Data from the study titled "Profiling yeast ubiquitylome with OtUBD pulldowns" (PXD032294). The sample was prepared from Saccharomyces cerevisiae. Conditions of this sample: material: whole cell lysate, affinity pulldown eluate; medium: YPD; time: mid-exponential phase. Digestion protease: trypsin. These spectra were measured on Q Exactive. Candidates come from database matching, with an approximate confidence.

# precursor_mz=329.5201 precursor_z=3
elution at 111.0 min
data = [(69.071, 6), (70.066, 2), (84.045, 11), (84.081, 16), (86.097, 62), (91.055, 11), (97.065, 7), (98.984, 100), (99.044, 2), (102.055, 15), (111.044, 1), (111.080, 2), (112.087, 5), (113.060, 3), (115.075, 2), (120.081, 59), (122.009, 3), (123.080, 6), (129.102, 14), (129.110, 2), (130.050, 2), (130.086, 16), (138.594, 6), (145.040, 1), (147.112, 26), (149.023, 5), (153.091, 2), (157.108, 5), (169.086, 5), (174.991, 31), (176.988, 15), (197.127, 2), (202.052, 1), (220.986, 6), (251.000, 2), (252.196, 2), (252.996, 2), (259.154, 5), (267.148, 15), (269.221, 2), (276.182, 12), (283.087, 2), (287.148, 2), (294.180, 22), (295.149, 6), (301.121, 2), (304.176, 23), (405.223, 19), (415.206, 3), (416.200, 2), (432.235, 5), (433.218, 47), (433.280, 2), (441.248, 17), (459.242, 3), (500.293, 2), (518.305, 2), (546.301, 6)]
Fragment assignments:
86.097,imm L/I
120.081,imm F
433.218,b3
147.112,y1
304.176,b2
294.180,y2
405.223,a3
441.248,y3
130.086,y1-NH3
84.081,imm K-NH3
102.055,imm E
129.102,y1-H2O
276.182,a2
84.045,imm E-H2O
546.301,b4
112.087,imm R-NH3
415.206,b3-H2O
518.305,a4
287.148,b2-NH3
Candidate: RFEIFFK
How sure: confident
Mods: none | Calculated mass: 985.5385 Da | Explained intensity: 57% | Organism: Saccharomyces cerevisiae